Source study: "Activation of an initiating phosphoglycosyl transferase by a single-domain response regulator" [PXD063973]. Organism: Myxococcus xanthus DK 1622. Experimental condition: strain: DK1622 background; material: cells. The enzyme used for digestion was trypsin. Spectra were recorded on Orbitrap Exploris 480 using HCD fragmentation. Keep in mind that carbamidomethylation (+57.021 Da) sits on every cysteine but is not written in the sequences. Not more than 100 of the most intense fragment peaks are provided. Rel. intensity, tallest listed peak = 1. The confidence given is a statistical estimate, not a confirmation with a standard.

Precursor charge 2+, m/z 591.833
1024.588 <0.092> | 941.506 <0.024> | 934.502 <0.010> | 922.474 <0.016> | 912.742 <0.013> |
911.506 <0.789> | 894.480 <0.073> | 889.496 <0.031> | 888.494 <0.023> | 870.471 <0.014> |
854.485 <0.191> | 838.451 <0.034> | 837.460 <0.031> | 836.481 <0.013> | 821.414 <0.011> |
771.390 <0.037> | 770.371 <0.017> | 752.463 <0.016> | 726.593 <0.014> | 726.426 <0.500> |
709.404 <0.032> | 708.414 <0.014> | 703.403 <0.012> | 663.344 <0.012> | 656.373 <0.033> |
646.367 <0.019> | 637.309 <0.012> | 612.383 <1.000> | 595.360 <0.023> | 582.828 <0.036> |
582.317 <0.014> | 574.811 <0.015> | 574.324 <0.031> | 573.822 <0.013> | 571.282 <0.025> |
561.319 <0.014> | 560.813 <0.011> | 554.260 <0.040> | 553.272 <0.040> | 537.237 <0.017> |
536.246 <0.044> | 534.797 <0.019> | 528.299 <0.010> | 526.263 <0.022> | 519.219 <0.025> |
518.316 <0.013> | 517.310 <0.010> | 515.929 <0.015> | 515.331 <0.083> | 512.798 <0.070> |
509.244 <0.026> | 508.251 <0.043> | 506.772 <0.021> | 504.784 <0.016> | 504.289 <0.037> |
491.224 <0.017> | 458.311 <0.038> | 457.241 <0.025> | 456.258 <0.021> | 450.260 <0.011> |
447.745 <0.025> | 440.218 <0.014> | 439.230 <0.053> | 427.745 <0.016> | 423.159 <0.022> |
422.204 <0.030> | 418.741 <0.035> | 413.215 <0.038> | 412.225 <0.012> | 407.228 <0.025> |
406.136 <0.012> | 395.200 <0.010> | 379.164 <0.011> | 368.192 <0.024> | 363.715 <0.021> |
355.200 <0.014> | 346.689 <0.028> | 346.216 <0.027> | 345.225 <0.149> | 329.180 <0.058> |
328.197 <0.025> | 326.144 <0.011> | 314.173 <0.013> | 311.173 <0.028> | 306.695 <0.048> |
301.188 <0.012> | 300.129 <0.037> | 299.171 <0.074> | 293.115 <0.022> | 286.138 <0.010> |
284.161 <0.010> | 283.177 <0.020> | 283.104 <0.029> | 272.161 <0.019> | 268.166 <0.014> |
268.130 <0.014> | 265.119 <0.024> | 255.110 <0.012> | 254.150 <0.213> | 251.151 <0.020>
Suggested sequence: GTIGQNPGLLGR
Probability correct: 0.99
Close rivals: n/a
Molecular formula: C50H87N17O16
Calculated mass: 1181.6517 Da
Share of listed intensity explained: 78%
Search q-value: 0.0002
Source protein: Signal recognition particle protein (ffh, Q1D2W0)
Assignments:
345.225,y_3
458.311,y_4
515.331,y_5
612.383,y_6
306.695,y_6²⁺
726.426,y_7
363.715,y_7²⁺
854.485,y_8
427.745,y_8²⁺
911.506,y_9
456.258,y_9²⁺
1024.588,y_10
512.798,y_10²⁺
272.161,b_3
329.180,b_4
457.241,b_5
571.282,b_6
838.451,b_9
328.197,y_3-NH3
595.360,y_6-NH3
709.404,y_7-NH3
355.200,y_7-NH3²⁺
837.460,y_8-NH3
894.480,y_9-NH3
447.745,y_9-NH3²⁺
504.289,y_10-NH3²⁺
254.150,b_3-H2O
311.173,b_4-H2O
439.230,b_5-H2O
440.218,b_5-NH3
553.272,b_6-H2O
554.260,b_6-NH3
821.414,b_9-NH3
934.502,b_10-NH3
301.188,a_4
582.828,precursor-H2O²⁺
268.166,internal PGL
299.171,internal IGQ
300.129,internal GQN
413.215,internal IGQN